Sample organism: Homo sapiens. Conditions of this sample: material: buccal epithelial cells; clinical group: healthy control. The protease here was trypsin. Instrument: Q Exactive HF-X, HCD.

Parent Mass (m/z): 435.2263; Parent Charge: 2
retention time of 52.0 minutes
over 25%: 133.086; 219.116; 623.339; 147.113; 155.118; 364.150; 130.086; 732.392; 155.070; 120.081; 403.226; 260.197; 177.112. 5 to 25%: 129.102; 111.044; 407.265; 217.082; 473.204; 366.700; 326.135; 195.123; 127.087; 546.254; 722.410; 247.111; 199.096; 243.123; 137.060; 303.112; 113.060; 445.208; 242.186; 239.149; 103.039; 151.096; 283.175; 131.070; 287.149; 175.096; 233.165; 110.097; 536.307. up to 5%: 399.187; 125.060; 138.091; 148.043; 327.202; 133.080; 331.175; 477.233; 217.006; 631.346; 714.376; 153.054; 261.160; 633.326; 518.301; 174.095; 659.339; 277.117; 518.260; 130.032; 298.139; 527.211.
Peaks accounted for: 147.113 [y1+], 260.197 [y2+], 407.265 [y3+], 536.307 [y4+], 623.339 [y5+], 722.410 [y6+], 247.111 [b2+], 129.102 [y1-H2O+], 130.086 [y1-NH3+], 242.186 [y2-H2O+], 518.301 [y4-H2O+], 399.187 [b4-CH4SO+], 546.254 [b5-CH4SO+], 659.339 [b6-CH4SO+], 219.116 [a2+], 403.226 [p-CH4SO++], 364.150 [internal SEF], 477.233 [internal SEFL], 120.081 [immonium F]
Top candidate: M(ox)VSEFLK (0.99)
Theoretical neutral mass: 868.4364 Da; Error: +1.8 ppm; From protein: Annexin A1 (ANXA1, P04083); Order not fixed by the main ion series: none